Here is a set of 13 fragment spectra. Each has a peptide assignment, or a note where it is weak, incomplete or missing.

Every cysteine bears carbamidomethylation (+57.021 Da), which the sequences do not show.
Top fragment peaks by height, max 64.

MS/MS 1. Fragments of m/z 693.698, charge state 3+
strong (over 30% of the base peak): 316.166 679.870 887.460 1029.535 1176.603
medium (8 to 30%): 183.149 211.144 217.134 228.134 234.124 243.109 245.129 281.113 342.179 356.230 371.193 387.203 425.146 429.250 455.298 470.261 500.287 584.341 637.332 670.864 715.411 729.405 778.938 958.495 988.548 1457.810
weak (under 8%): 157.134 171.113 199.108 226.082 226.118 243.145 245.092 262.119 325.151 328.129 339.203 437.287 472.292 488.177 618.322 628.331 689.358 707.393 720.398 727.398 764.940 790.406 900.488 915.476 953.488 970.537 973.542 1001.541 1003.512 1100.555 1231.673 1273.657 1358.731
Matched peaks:
m/z 228.13: b2
m/z 281.11: y2
m/z 339.20: b3-NH3
m/z 342.18: internal VQN
m/z 356.23: b3
m/z 371.19: internal PTTA
m/z 437.29: b4-H2O
m/z 455.30: b4
m/z 470.26: internal PTTAV
m/z 584.34: b5
m/z 670.86: b12-H2O++
m/z 679.87: b12++
m/z 720.40: b13-H2O++
m/z 729.41: b13++
m/z 778.94: b14++
m/z 970.54: b8-H2O
m/z 988.55: b8
m/z 1358.73: b12
m/z 1457.81: b13
Top hit: LNKVEFKEPTTAVVQNFD
How sure: very strong
Competing matches: none

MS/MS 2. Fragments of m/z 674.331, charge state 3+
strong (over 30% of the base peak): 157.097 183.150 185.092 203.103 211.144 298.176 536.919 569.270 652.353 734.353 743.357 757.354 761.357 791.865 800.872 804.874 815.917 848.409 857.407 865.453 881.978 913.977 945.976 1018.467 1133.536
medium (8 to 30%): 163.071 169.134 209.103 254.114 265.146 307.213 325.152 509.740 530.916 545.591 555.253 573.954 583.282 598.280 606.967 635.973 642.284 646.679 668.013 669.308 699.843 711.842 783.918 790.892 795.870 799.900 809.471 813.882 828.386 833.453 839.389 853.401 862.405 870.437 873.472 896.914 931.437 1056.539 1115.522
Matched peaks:
m/z 183.15: a2
m/z 185.09: y2-H2O
m/z 203.10: y2
m/z 211.14: b2
m/z 298.18: b3
m/z 509.74: y11-H2O++
m/z 757.35: y8
m/z 761.36: y16-H2O++
m/z 804.87: y17-H2O++
m/z 813.88: y17++
m/z 828.39: y9
m/z 853.40: y18-H2O++
m/z 862.41: y18++
m/z 870.44: b9-H2O
m/z 896.91: y19-H2O++
m/z 1018.47: y11-H2O
m/z 1056.54: b11
m/z 1115.52: y12-H2O
m/z 1133.54: y12
Top hit: IPSPSSAFTPAHAATSSHASP
How sure: strong
Competing matches: none

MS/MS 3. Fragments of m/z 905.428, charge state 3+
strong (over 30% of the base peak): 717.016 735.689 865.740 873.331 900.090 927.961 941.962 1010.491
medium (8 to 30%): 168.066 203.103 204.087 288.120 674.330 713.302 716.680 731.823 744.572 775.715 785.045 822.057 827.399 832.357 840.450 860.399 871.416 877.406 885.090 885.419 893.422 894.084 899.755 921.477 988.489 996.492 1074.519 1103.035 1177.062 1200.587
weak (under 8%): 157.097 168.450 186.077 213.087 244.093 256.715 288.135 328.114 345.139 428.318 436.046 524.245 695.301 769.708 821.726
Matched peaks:
m/z 213.09: a2
m/z 345.14: y3-H2O
m/z 695.30: y6
m/z 731.82: b11++
m/z 832.36: y7
m/z 873.33: b7
m/z 885.42: b14++
m/z 899.76: parent-NH3+++
m/z 921.48: y15++
m/z 941.96: b15++
m/z 1010.49: b16++
m/z 1074.52: b17++
m/z 1103.04: b18++
Top hit: (-17.03)-QEMEKEDRRYNPPIIHQGFQDT
How sure: strong
Competing matches: none

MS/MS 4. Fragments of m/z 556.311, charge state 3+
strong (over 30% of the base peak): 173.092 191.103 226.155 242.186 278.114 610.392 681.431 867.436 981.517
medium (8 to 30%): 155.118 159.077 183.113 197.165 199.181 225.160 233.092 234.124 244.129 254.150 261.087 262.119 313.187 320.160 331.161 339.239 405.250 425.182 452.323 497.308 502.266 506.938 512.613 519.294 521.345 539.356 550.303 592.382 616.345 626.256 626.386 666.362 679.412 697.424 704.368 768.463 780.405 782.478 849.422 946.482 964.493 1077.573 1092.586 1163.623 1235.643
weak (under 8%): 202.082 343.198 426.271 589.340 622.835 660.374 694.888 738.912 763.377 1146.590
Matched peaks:
m/z 242.19: a3
m/z 426.27: b5
m/z 497.31: b6
m/z 550.30: parent-H2O+++
m/z 704.37: y6
m/z 1092.59: b13
Top hit: LGVVGAAGAGLPESVIWA
How sure: weak
Competing matches: none

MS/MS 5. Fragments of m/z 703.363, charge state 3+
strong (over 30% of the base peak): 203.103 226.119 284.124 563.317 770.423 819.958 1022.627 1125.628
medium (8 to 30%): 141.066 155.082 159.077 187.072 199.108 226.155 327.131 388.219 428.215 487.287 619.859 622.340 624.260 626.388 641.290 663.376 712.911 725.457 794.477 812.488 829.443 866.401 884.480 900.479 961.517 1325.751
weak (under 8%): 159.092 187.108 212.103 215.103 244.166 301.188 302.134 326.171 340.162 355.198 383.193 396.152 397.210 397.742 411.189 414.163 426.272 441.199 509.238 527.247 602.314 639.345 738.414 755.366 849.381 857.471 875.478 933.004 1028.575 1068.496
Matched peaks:
m/z 155.08: internal GP
m/z 159.08: a2
m/z 187.07: b2
m/z 187.11: internal VS
m/z 215.10: internal VD
m/z 226.16: y2-H2O
m/z 244.17: y2
m/z 284.12: internal EGP
m/z 301.19: y3
m/z 302.13: internal DVS
m/z 326.17: internal PEV
m/z 383.19: internal GPEV
m/z 388.22: y4
m/z 426.27: internal SLPK
m/z 441.20: internal PEVD
m/z 487.29: y5
m/z 563.32: y11++
m/z 602.31: y6
m/z 619.86: y12++
m/z 622.34: y18+++
m/z 639.35: internal PKANID
m/z 663.38: y13++
m/z 712.91: y14++
m/z 770.42: y15++
m/z 819.96: y16++
m/z 829.44: y8
m/z 875.48: y17-H2O++
m/z 884.48: y17++
m/z 900.48: y9
m/z 933.00: y18++
m/z 961.52: y19++
m/z 1028.58: y10
m/z 1125.63: y11
m/z 1325.75: y13
Top hit: GEGPEVDVSLPKANIDVSGPK
How sure: strong
Competing matches: none

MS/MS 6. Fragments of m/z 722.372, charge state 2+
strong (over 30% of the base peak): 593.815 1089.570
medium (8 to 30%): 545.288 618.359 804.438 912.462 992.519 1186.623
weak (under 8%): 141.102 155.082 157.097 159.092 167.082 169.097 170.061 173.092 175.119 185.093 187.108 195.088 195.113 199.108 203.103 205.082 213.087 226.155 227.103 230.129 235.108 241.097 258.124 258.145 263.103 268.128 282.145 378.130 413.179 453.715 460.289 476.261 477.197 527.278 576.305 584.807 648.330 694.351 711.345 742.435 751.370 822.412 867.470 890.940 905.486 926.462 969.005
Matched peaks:
m/z 141.10: internal AP-CO
m/z 155.08: internal TA-H2O
m/z 157.10: internal PS-CO
m/z 159.09: immonium W
m/z 167.08: internal PS-H2O
m/z 169.10: internal AP
m/z 173.09: internal TA
m/z 175.12: y1
m/z 185.09: internal PS
m/z 195.11: internal PP
m/z 230.13: a2
m/z 258.12: b2
m/z 282.15: internal PPS
m/z 460.29: y4
m/z 545.29: y10++
m/z 584.81: y11-H2O++
m/z 593.82: y11++
m/z 618.36: y6
m/z 804.44: y7
m/z 905.49: y8
m/z 992.52: y9
m/z 1089.57: y10
m/z 1186.62: y11
Top hit: WAPPSTWASLTAR
How sure: very strong
Competing matches: none

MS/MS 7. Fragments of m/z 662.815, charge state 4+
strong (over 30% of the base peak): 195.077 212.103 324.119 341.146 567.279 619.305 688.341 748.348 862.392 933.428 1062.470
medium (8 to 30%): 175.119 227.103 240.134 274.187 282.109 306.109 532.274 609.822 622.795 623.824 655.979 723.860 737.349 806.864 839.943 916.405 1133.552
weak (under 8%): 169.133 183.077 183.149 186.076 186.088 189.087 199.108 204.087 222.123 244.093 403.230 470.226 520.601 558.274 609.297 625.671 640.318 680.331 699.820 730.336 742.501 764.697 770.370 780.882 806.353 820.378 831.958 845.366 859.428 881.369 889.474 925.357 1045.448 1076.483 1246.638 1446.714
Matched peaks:
m/z 175.12: y1
m/z 186.09: internal AN
m/z 195.08: b2-NH3
m/z 199.11: internal PE-CO
m/z 212.10: b2
m/z 227.10: internal PE
m/z 244.09: internal NE
m/z 274.19: y2
m/z 324.12: b3-NH3
m/z 341.15: b3
m/z 403.23: y3
m/z 532.27: y4
m/z 619.31: y5
m/z 680.33: b12++
m/z 730.34: y6-H2O
m/z 737.35: b13++
m/z 748.35: y6
m/z 845.37: y7-NH3
m/z 862.39: y7
m/z 916.41: y8-NH3
m/z 933.43: y8
m/z 1045.45: y9-NH3
m/z 1062.47: y9
Top hit: NPEPPPPRSHYSNIEANESEEVR
How sure: very strong
Competing matches: none

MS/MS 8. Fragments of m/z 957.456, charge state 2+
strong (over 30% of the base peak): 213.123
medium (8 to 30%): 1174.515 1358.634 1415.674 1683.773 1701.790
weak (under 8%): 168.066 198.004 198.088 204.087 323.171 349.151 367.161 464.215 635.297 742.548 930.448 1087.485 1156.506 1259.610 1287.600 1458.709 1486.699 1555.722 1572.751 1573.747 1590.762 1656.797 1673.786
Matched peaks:
m/z 213.12: y2
m/z 323.17: y3-H2O
m/z 349.15: b4-H2O
m/z 367.16: b4
m/z 464.22: b5
m/z 635.30: b12-H2O++
m/z 1087.49: b10
m/z 1156.51: b11-H2O
m/z 1174.52: b11
m/z 1259.61: a12
m/z 1287.60: b12
m/z 1358.63: b13
m/z 1458.71: a15
m/z 1486.70: b15
m/z 1555.72: b16-H2O
m/z 1673.79: a17
m/z 1683.77: b17-H2O
m/z 1701.79: b17
Top hit: (-17.03)-QPTGPPPYHESLAGASQPP
How sure: very strong
Competing matches: none

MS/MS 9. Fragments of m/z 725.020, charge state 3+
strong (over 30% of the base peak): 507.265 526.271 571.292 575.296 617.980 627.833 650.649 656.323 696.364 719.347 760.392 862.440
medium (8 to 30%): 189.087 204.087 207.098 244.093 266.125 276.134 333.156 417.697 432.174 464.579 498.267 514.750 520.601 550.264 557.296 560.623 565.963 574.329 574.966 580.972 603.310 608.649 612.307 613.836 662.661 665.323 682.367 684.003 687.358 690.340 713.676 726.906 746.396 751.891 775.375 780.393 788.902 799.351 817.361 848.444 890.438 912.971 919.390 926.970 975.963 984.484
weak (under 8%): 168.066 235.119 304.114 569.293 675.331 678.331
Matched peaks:
m/z 189.09: y2-H2O
m/z 207.10: y2
m/z 304.11: y3-H2O
m/z 333.16: internal QGF
m/z 417.70: b6++
m/z 432.17: y4-H2O
m/z 514.75: b8++
m/z 571.29: b9++
m/z 627.83: b10++
m/z 687.36: b11-H2O++
m/z 696.36: b11++
m/z 719.35: parent-NH3+++
m/z 760.39: b12++
m/z 780.39: b13-NH3++
m/z 788.90: b13++
m/z 817.36: b6-NH3
m/z 862.44: b14++
m/z 919.39: y8
Top hit: EDRRYNPPIIHQGFQDTS
How sure: very strong
Competing matches: none

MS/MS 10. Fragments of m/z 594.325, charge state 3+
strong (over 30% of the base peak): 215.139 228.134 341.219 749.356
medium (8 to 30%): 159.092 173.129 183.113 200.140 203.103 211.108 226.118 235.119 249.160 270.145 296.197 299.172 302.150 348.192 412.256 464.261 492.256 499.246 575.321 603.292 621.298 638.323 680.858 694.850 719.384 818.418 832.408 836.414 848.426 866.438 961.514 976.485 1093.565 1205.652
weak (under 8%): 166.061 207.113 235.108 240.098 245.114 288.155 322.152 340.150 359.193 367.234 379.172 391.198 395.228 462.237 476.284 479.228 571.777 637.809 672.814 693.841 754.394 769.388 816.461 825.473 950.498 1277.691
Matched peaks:
m/z 200.14: a2
m/z 211.11: b2-NH3
m/z 228.13: b2
m/z 299.17: internal NLA
m/z 322.15: internal PHS
m/z 341.22: b3
m/z 348.19: internal LAY
m/z 379.17: internal PHSG
m/z 395.23: b4-NH3
m/z 412.26: b4
m/z 462.24: internal NLAY
m/z 492.26: internal PHSGI
m/z 575.32: b5
m/z 621.30: internal PHSGIE
m/z 769.39: y7
m/z 816.46: b8
m/z 848.43: y8-H2O
m/z 866.44: y8
m/z 1093.57: y11
Top hit: LNLAYIGAVPHSGIEQV
How sure: very strong
Competing matches: none

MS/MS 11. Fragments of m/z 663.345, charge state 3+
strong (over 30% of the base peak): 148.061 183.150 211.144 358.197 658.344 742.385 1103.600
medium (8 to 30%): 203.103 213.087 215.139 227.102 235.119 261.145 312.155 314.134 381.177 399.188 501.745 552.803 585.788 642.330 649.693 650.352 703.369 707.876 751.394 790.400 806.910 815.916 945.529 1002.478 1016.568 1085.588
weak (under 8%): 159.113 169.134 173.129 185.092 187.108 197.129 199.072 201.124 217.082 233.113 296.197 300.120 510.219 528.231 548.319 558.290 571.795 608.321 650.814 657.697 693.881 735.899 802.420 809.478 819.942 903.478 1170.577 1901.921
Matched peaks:
m/z 148.06: y1
m/z 159.11: internal VS-CO
m/z 173.13: a2
m/z 183.15: internal LP-CO
m/z 185.09: internal SP
m/z 187.11: internal VS
m/z 199.07: internal SE-H2O
m/z 201.12: b2
m/z 211.14: internal LP
m/z 213.09: internal PD
m/z 217.08: internal SE
m/z 227.10: internal EP
m/z 235.12: internal PH
m/z 261.15: y2
m/z 296.20: b3-H2O
m/z 300.12: internal SPD
m/z 312.16: internal PDV
m/z 314.13: internal SEP
m/z 358.20: y3
m/z 399.19: internal SPDV
m/z 528.23: internal PDVSE
m/z 548.32: b5
m/z 658.34: b12++
m/z 703.37: internal PHFLHA
m/z 707.88: b13++
m/z 742.39: b14-H2O++
m/z 751.39: b14++
m/z 806.91: b15-H2O++
m/z 815.92: b15++
m/z 945.53: b8
m/z 1016.57: b9
m/z 1085.59: b10-H2O
m/z 1103.60: b10
Top hit: ISLPHFLHASPDVSEPIE
How sure: very strong
Competing matches: none

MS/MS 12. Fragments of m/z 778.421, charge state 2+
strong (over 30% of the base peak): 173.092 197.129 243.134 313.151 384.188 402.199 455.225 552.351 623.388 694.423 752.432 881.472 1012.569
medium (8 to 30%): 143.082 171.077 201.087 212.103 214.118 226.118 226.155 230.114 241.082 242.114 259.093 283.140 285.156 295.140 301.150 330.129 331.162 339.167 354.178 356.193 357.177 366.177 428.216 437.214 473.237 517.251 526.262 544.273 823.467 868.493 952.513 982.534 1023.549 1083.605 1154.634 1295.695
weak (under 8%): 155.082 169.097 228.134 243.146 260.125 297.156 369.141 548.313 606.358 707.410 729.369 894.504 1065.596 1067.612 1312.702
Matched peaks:
m/z 143.08: b2
m/z 212.10: internal SAA-H2O
m/z 214.12: internal AAA
m/z 226.12: b3-H2O
m/z 230.11: internal SAA
m/z 242.11: internal ATS-H2O
m/z 243.13: y2-H2O
m/z 260.13: internal ATS
m/z 301.15: internal SAAA
m/z 313.15: b4-H2O
m/z 330.13: internal AEE
m/z 331.16: b4
m/z 384.19: b5-H2O
m/z 402.20: b5
m/z 428.22: internal NLAE
m/z 455.23: b6-H2O
m/z 473.24: b6
m/z 526.26: b7-H2O
m/z 544.27: b7
m/z 548.31: b12++
m/z 552.35: internal PKVNL
m/z 623.39: internal PKVNLA
m/z 868.49: b10
m/z 982.53: b11
m/z 1012.57: y9
m/z 1065.60: y10-H2O
m/z 1083.61: y10
m/z 1154.63: y11
m/z 1295.70: b14
m/z 1312.70: y13
Top hit: AATSAAAPKVNLAEEI
How sure: very strong
Competing matches: none

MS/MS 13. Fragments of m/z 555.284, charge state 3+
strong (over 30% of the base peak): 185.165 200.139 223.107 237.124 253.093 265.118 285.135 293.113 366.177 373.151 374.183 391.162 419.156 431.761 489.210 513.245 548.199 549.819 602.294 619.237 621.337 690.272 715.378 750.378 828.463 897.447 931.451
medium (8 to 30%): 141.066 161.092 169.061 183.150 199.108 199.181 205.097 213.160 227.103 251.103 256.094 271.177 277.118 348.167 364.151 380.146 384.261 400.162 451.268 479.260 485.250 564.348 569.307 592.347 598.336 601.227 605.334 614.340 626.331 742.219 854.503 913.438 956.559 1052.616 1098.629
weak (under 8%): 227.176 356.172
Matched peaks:
m/z 169.06: b2-H2O
m/z 237.12: y2
m/z 256.09: b3-H2O
m/z 271.18: internal AAK
m/z 356.17: y3-H2O
m/z 364.15: internal YEA
m/z 366.18: internal LDH
m/z 374.18: y3
m/z 380.15: internal SYE
m/z 384.26: internal AAKI
m/z 400.16: internal DHF
m/z 419.16: b4-H2O
m/z 479.26: internal LLDH
m/z 489.21: y4
m/z 513.25: internal LDHF
m/z 548.20: b5-H2O
m/z 549.82: y10++
m/z 602.29: y5
m/z 605.33: y11-H2O++
m/z 614.34: y11++
m/z 619.24: b6-H2O
m/z 690.27: b7-H2O
m/z 715.38: y6
m/z 828.46: y7
m/z 931.45: b9-H2O
m/z 956.56: y8
m/z 1098.63: y10
Top hit: EGSYEAAKILLDHFA
How sure: very strong
Competing matches: none

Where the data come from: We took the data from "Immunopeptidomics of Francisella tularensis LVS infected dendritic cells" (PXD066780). Undigested sample; no protease applied. The instrument used was Q Exactive.